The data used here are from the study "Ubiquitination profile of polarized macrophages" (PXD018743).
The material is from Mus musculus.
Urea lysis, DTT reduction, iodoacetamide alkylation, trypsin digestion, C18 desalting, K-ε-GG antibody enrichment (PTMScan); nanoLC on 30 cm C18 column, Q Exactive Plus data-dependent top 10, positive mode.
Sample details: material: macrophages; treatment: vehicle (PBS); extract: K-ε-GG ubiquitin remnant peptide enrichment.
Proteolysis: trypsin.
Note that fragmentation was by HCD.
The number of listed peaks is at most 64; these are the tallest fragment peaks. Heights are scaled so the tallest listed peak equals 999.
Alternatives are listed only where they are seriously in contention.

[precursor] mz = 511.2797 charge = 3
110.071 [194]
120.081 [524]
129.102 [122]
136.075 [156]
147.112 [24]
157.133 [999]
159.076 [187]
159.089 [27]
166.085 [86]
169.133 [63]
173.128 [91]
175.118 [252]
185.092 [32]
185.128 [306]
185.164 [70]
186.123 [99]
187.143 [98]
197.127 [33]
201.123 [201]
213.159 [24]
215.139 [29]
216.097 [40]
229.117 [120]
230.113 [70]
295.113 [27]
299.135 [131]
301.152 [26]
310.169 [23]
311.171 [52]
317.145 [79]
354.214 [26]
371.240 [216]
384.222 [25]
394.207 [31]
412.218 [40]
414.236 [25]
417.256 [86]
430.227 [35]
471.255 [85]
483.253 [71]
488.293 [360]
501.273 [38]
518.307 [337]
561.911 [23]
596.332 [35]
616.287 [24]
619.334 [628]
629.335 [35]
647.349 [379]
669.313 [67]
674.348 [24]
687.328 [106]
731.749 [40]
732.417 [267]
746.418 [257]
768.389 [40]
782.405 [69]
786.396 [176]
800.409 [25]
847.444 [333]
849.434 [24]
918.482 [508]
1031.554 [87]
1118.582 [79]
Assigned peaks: 175.118 = y1; 417.256 = y2; 488.293 = y3; 619.334 = y4; 310.169 = y4(2+); 732.417 = y5; 847.444 = y6; 918.482 = y7; 1031.554 = y8; 674.348 = y12(2+); 185.128 = b2; 414.236 = b5; 800.409 = b9; 483.253 = b6-H2O; 596.332 = b7-H2O; 782.405 = b9-H2O; 157.133 = a2; 159.076 = int TG; 173.128 = int SL-CO; 187.143 = int IT-CO; 197.127 = int IT-H2O; 201.123 = int SL; 215.139 = int IT; 216.097 = int GAS; 229.117 = int DI; 230.113 = int TGA; 317.145 = int TGAS
Peptide candidates: {"AITGASLADIMAK(+114.04)R": 0.99}
Modified residues: a diglycine remnant of ubiquitin on K13
Error: -1.0 ppm
Explained intensity: 57%
Cleavages seen: 10 of 13
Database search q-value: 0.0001
Organism: Mus musculus
Precursor neutral mass: 1530.817 Da